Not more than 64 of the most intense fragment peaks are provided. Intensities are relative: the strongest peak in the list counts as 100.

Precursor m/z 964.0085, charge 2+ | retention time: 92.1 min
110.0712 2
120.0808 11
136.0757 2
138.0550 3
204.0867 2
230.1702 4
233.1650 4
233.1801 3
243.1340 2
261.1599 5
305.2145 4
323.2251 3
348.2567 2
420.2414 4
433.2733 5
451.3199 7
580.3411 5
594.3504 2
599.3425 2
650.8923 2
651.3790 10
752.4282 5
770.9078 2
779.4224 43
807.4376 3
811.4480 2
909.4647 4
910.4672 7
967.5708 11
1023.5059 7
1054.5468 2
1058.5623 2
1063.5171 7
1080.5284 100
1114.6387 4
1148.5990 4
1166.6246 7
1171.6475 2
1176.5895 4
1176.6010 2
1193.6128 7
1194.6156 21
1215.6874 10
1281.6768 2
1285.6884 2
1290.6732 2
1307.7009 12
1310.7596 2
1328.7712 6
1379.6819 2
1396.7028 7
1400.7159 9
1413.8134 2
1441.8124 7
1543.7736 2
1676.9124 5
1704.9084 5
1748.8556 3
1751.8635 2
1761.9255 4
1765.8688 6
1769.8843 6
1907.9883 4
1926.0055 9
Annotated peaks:
779.4224 b8++
120.0808 imm F
967.5708 b3
1215.6874 b5
1328.7712 b6
1704.9084 b9
1676.9124 a9
305.2145 tag ion
1761.9255 b10
420.2414 b1
1114.6387 b4
770.9078 b8-NH3++
599.3425 b5-H2O++
1310.7596 b6-H2O
Candidate sequences:
1. [+304.2071]-DK[+304.2071]DFTLNDFGF (confidence 0.99)
Modifications: a TMTpro tag on the N-terminus and a TMTpro tag on K2
Explained intensity: 26%
Bond coverage: 8 of 10
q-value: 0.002
From protein: Hydroxymethylglutaryl-CoA synthase, cytoplasmic (Hmgcs1, P17425)
Residues: 250-260
Organism: Rattus norvegicus
Observed mass: 1926.002 Da
Termini: one end was not made by the enzyme

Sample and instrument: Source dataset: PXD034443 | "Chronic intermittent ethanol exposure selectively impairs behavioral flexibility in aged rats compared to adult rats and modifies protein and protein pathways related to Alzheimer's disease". Sample organism: Rattus norvegicus. Conditions of this sample: material: hippocampus; time: aged (70 weeks old at start); tmt mix: ethanol gavage and water gavage rats; fraction: 2. Cleaved with trypsin. The measurements were made on Q Exactive HF.